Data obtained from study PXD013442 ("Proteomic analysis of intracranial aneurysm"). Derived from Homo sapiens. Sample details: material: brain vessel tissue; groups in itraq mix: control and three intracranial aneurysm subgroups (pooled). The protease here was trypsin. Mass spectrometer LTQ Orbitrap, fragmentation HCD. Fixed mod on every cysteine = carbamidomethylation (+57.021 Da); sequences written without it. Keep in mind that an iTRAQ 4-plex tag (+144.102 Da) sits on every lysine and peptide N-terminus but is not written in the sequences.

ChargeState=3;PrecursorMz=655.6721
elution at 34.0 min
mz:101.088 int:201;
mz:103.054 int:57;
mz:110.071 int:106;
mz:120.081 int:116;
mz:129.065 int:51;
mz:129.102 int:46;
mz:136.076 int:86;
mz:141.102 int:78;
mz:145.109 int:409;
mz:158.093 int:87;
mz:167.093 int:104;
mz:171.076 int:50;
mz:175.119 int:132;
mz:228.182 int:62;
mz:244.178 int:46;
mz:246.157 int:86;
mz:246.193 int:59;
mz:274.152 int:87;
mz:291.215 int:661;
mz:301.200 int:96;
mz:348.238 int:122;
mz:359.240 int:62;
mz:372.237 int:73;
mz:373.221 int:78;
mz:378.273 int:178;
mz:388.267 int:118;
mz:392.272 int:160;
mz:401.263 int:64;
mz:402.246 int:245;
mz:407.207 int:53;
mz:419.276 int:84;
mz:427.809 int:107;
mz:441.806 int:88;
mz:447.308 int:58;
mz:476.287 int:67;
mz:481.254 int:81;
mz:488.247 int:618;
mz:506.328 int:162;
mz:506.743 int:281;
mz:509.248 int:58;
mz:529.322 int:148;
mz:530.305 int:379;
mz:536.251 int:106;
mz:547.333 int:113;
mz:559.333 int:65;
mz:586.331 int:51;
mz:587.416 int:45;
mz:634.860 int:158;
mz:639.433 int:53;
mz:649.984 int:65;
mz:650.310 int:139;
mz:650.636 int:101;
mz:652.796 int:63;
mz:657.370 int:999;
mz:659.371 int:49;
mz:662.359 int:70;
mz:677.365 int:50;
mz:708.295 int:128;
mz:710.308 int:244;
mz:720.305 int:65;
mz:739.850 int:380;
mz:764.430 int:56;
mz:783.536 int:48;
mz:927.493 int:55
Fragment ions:
175.119: y1
407.207: y3
536.251: y4
708.295: y6
244.178: b1
587.416: b3
783.536: b5
392.272: b5^2
441.806: b6^2
506.328: b7^2
158.093: y1-NH3
145.109: whole tag
What it could be: {"VAKPVVEMDGDEMTR": 0.90}
Mods: only the fixed ones | Monoisotopic mass: 1963.9951 Da | Matched intensity: 16% | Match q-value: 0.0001 | Protein: Isocitrate dehydrogenase [NADP], mitochondrial (IDH2, P48735) | Precursor neutral mass: 1963.994 Da | Order not shown by the fragments: A2-K3, P4-V5, M8-D9, G10-D11, M13-T14